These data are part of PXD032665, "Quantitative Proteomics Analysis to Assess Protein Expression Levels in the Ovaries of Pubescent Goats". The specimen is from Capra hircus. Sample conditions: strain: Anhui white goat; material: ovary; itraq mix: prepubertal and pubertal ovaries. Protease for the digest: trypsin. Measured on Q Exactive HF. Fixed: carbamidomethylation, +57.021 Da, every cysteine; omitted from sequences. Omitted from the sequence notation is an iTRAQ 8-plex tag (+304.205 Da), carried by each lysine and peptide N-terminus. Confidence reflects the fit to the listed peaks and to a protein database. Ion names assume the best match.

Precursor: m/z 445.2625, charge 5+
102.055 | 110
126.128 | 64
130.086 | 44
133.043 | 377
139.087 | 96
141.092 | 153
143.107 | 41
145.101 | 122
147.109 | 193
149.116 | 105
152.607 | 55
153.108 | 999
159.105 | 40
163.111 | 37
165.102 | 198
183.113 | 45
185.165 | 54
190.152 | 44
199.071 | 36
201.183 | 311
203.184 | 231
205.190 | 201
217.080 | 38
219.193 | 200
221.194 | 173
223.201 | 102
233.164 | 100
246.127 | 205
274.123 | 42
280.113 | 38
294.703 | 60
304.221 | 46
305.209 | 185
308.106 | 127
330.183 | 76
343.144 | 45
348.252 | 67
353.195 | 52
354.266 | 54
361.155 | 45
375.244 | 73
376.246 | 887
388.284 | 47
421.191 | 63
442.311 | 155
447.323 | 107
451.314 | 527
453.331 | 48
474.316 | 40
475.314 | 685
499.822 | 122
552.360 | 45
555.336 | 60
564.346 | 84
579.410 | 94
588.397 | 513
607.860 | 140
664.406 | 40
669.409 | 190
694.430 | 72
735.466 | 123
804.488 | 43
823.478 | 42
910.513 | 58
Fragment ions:
451.314: y1 +K
442.311: y2++ +K
499.822: y3++ +D
564.346: y4++ +E
607.860: y5++ +S
664.406: y6++ +L
376.246: b1 +A
475.314: b2 +V
588.397: b3 +L
735.466: b4 +F
555.336: y4-H2O++
348.252: a1
447.323: a2
421.191: int LFC
102.055: imm(E)
133.043: imm(C(cam))
305.209: cleaved tag
Candidate: AVLFCLSEDKK
How sure: almost certain, 99%
Modified residues: only the fixed ones
Molecular formula: C79[13C]21H168N23[15N]3O27S
Precursor error: -6.6 ppm